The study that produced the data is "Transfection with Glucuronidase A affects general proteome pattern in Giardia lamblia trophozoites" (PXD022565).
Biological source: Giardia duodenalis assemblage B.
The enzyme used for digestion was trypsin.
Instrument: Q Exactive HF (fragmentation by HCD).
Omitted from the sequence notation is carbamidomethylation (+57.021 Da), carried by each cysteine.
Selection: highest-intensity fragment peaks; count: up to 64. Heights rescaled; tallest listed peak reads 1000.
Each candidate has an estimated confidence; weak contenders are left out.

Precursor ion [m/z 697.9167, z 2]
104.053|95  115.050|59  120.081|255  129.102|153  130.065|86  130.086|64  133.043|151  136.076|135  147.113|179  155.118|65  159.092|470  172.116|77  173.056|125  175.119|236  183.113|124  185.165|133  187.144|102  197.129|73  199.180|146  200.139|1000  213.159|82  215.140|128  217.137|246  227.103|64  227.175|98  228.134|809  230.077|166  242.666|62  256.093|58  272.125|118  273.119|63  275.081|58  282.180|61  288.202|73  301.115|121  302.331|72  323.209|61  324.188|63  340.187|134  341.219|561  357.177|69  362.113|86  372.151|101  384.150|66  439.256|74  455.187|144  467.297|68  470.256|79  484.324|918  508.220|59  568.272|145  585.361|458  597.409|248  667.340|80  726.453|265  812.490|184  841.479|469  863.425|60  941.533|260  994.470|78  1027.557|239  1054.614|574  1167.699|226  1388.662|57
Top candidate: NLILENLPELVK, 0.99
Mods: none
Molecular formula: C64H111N15O19
From protein: Uncharacterized protein (QR46_2173, A0A132NUR8)
Residues: 271-282
Organism: Giardia duodenalis
Observed mass: 1393.819 Da
Residues whose order the peaks leave open: N1-L2, N6-L7, P8-V11
Ions assigned: a2 (200.14), b2 (228.13), y9 (1054.61), b3 (341.22), y5 (585.36), y8 (941.53), y10 (1167.70), y7 (812.49), y1 (147.11), y1-H2O (129.10), int(LPE) (340.19), int(PELV) (439.26), int(LEN) (357.18), y1-NH3 (130.09), b3-NH3 (324.19), b3-H2O (323.21)